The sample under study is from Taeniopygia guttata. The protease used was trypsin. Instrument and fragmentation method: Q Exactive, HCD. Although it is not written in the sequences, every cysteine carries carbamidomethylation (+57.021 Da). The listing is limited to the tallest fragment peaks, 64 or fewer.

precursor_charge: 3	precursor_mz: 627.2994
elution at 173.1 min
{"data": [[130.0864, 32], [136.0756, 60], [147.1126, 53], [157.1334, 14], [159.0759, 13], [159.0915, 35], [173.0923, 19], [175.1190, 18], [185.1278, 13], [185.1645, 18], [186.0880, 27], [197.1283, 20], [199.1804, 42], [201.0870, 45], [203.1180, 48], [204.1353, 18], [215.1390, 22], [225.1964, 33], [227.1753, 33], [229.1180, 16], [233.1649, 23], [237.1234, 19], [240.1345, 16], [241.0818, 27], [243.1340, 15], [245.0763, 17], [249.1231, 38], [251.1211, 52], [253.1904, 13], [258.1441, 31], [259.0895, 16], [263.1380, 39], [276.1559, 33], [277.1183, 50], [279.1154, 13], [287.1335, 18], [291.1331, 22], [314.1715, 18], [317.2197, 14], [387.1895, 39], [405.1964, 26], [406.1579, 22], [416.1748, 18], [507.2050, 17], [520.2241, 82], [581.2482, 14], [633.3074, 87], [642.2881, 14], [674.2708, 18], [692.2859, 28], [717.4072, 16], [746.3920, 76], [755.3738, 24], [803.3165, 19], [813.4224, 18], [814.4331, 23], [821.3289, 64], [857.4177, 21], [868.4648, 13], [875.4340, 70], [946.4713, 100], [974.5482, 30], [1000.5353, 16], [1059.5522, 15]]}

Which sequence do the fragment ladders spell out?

The 3+ precursor ion, m/z 627.2994, has neutral mass 1878.876 Da.

y series (read from the C-terminus; start 19.018, water plus a proton):
y1 147.1126: +128.0948 = K
y2 276.1559: +129.0433 = E
y3 405.1964: +129.0405 = E
y4 520.2241: +115.0277 = D
y5 633.3074: +113.0833 = L/I
y6 746.3920: +113.0846 = L/I
y7 875.4340: +129.0420 = E
y8 946.4713: +71.0373 = A
y9 1059.5522: +113.0809 = L/I
Remainder from the last y ion to MH+: 820.33 = unidentified residues

The b-ion series, read from the N-terminus, with a start of 1.007 (one proton):
b2 277.1183: +276.1110 = a gap that may be E + F (this step gives no order)
b3 406.1579: +129.0396 = E
b4 507.2050: +101.0471 = T
b6 692.2859: +185.0809 = a gap that may be A + N, or G + Q (this step gives no order)
b7 821.3289: +129.0430 = E

Combined: [276.1110 Da]ET[185.0809 Da]ELAELLDEEK. These steps give only the mass of each gap. L = Leu or Ile.

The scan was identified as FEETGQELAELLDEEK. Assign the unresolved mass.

- FE: calculated 276.111, observed 276.1110
- GQ: calculated 185.080, observed 185.0809
Calculated mass 1878.873 Da; observed 1878.876 Da.

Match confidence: secure, 99%
Ion assignments:
130.09	y1-NH3
147.11	y1
157.13	int(LA-CO)
159.08	int(TG)
173.09	int(AE-CO)
185.13	int(LA)
186.09	int(GQ)
199.18	int(LL-CO)
201.09	int(AE)
215.14	int(EL-CO)
227.18	int(LL)
229.12	int(LD)
241.08	int(EE-H2O)
243.13	int(EL)
245.08	int(DE)
249.12	a2
258.14	y2-H2O
259.09	int(EE)
276.16	y2
277.12	b2
287.13	int(TGQ)
314.17	int(ELA)
387.19	y3-H2O
405.20	y3
406.16	b3
416.17	int(ETGQ)
507.21	b4
520.22	y4
633.31	y5
674.27	b6-H2O
692.29	b6
746.39	y6
803.32	b7-H2O
821.33	b7
857.42	y7-H2O
875.43	y7
946.47	y8
1059.55	y9